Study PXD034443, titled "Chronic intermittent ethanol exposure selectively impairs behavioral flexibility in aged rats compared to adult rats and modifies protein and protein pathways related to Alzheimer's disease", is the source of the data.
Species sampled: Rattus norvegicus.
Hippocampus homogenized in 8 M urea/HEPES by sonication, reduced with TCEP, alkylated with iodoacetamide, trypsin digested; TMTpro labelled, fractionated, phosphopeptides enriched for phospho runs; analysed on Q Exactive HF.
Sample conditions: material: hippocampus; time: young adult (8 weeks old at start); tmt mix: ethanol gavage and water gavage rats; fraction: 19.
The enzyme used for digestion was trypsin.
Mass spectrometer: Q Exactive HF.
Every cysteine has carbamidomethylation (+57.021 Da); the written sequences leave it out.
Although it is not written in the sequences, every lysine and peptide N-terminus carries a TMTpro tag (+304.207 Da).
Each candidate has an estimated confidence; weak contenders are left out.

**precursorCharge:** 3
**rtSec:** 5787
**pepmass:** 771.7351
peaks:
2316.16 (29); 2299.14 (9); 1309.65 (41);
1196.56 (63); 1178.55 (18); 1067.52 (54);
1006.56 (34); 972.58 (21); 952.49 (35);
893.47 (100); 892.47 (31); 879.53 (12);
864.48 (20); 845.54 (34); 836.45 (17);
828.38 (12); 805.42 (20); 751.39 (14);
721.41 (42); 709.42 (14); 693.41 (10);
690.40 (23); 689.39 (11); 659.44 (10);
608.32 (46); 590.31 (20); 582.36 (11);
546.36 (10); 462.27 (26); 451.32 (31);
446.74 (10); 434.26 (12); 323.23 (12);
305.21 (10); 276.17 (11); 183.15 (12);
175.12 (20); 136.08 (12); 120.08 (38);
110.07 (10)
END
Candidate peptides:
- ESSINGLLEDFDNISVTR	fairly confident, 90%
Calculated mass: 2312.1821 Da | Mass error: +0.6 ppm | Explained intensity: 31% | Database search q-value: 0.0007 | Neutral mass: 2312.183 Da
Fragment matches: immonium F at 120.08, y1 at 175.12, y2 at 276.17, intact tag at 305.21, b1 at 434.26, y4 at 462.27, b3-18 at 590.31, b3 at 608.32, y6 at 689.39, a4 at 693.41, b4 at 721.41, a6 at 864.48, b6 at 892.47